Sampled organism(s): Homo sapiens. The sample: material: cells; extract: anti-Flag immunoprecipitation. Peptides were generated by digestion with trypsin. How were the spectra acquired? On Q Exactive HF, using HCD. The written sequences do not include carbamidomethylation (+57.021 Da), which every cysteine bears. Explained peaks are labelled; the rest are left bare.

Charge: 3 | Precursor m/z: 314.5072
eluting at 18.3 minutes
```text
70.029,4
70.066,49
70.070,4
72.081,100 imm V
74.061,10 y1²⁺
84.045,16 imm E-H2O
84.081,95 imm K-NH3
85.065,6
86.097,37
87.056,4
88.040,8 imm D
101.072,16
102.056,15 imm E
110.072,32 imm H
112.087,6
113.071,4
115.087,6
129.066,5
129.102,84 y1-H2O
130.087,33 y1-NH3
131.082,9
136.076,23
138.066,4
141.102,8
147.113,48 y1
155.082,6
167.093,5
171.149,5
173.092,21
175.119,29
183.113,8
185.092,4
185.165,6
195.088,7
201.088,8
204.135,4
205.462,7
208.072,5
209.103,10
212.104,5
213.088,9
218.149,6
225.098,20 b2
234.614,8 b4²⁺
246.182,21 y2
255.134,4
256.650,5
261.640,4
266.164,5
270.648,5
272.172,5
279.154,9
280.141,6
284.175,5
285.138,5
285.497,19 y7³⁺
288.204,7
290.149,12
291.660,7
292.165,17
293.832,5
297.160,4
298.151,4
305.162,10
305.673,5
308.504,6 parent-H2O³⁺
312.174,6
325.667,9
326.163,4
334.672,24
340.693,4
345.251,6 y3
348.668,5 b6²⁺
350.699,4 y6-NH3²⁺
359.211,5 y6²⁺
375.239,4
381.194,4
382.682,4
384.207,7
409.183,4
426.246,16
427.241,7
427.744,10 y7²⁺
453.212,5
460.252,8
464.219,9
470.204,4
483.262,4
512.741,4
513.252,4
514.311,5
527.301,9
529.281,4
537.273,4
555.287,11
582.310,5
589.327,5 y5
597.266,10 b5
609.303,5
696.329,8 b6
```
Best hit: SHKDEVVK, probability 0.99
Formula: C40H68N12O14
Calculated monoisotopic mass: 940.4978 Da
Precursor mass error: +2.1 ppm
Cleavages seen: 7 of 7
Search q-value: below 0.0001
Protein match: Ras GTPase-activating-like protein IQGAP1 (IQGAP1, P46940)
Species: Homo sapiens